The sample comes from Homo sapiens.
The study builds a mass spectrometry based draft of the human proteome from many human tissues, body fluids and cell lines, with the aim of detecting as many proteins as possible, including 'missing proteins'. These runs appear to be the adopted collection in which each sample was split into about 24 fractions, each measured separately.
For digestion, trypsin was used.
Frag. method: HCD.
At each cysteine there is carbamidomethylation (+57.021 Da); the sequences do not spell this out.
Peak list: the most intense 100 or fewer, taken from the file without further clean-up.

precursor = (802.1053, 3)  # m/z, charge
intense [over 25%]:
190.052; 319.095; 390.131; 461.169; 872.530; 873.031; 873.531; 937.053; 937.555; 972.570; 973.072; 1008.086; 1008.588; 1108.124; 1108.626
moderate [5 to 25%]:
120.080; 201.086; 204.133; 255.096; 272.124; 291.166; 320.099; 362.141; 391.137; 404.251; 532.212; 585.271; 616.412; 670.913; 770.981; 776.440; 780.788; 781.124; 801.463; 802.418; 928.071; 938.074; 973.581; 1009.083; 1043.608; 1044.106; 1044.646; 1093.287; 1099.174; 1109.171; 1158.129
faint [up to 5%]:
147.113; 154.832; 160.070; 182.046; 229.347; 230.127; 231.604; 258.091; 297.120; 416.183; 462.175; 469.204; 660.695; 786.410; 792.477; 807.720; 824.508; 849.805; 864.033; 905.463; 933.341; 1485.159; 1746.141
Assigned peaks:
147.113 y1
204.133 y2
291.166 y3
404.251 y4
872.530 y17^2
937.053 y18^2
972.570 y19^2
1008.086 y20^2
1043.608 y21^2
1108.124 y22^2
190.052 b1
319.095 b2
390.131 b3
461.169 b4
532.212 b5
255.096 b2-CH4SO
362.141 a3
201.086 int EA
272.124 int EAA
320.099 b2+i
391.137 b3+i
462.175 b4+i
873.031 y17^2+i
873.531 y17^2+2i
937.555 y18^2+i
973.072 y19^2+i
973.581 y19^2+2i
1008.588 y20^2+i
1009.083 y20^2+2i
1044.106 y21^2+i
1108.626 y22^2+i
Candidates:
- [+42.0106]-M[+15.9949]EAAAEPGNLAGVRHIILVLSGK: high
Modifications: acetylation on the N-terminus and oxidation on M1
Molecular formula: C105H178N30O32S
Calculated monoisotopic mass: 2403.2944 Da
Bond coverage: 10 of 22
From protein: Cytosolic Fe-S cluster assembly factor NUBP2 (NUBP2, Q9Y5Y2)
Position in protein: 1-23
Organism: Homo sapiens
Measured neutral mass: 2403.294 Da
Order not fixed by the main ion series: P7-V19